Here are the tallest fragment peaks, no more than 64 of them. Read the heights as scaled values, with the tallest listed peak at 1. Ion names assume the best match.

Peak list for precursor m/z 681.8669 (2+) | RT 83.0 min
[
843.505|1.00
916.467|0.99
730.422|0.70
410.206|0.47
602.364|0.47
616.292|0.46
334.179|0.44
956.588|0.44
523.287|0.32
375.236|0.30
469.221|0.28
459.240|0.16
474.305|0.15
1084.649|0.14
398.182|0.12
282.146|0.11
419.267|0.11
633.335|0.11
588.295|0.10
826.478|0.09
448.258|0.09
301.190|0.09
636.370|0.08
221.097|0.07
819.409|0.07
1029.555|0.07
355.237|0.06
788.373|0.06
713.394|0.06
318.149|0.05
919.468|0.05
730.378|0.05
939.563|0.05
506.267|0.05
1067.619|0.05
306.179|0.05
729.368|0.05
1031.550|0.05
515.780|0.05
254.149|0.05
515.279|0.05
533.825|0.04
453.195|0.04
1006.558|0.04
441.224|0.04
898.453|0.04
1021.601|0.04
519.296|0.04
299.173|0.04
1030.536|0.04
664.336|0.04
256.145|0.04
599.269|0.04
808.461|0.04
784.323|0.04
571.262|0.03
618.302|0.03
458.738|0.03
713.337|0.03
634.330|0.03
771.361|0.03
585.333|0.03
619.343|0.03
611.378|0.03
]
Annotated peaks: 301.19: y3 +PGK | 448.26: y4 +F | 519.30: y5 +A | 633.34: y6 +N | 819.41: y7 +W | 410.21: y7++ | 916.47: y8 +P | 458.74: y8++ | 1029.56: y9 +I | 515.28: y9++ | 334.18: b3 +YGI | 730.38: b6 +IPW | 898.45: b8-NH3 | 306.18: a3 | 398.18: PWN internal | 469.22: PWNA internal | 616.29: PWNAF internal | 713.34: PWNAFP internal | 515.78: y9++ isotope
Hits:
- YGIIPWNAFPGK 99%
Elemental formula: C68H95N15O15
Calculated monoisotopic mass: 1361.7132 Da
Precursor error: +4.4 ppm
Intensity explained: 39%
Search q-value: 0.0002
Species: Homo sapiens
Measured neutral mass: 1361.719 Da

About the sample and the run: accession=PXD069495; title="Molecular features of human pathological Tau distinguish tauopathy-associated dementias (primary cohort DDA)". The sample was taken from Homo sapiens. The sample: material: cerebral cortex; clinical group: chronic traumatic encephalopathy; extract: sarkosyl-insoluble fraction. The proteins had been digested by trypsin. The instrument used was timsTOF Pro.